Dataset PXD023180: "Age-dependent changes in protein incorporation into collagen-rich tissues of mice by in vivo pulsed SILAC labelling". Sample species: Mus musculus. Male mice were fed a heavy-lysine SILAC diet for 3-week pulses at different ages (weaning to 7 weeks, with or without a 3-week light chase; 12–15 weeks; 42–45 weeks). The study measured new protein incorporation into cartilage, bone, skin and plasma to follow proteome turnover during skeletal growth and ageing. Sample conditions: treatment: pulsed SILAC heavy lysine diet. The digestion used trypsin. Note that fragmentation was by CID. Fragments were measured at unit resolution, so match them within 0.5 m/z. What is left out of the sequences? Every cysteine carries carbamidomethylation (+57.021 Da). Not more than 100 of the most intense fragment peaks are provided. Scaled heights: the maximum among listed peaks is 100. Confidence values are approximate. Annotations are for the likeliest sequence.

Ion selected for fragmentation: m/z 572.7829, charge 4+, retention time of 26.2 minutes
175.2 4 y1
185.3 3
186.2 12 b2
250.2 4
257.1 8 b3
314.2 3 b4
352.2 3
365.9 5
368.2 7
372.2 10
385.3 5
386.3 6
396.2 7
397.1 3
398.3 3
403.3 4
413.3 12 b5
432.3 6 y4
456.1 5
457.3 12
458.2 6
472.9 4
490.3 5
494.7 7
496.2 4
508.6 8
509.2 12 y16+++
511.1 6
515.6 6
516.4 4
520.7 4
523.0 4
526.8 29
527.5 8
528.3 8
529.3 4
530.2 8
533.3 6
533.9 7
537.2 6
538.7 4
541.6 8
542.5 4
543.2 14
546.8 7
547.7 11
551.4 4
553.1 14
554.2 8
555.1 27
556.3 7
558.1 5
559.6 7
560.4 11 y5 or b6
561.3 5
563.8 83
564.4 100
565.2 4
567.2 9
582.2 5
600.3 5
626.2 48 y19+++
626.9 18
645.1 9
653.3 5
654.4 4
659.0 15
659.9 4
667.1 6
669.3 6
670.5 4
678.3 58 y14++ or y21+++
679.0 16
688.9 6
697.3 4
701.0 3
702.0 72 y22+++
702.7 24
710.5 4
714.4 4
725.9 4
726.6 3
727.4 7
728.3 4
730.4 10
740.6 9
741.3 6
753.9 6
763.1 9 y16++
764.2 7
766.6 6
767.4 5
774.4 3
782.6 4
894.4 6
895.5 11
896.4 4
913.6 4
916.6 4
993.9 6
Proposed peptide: GQAGVM(+15.99)GFP(+15.99)GPKGTAGEPGKAGER
Confidence: 0.30
Alternative assignments: GQAGVM(+15.99)GFPGPKGTAGEP(+15.99)GKAGER 0.25; GQAGVMGFP(+15.99)GPKGTAGEP(+15.99)GKAGER 0.10
These differ only in where the modification sits.
Neutral mass: 2287.102 Da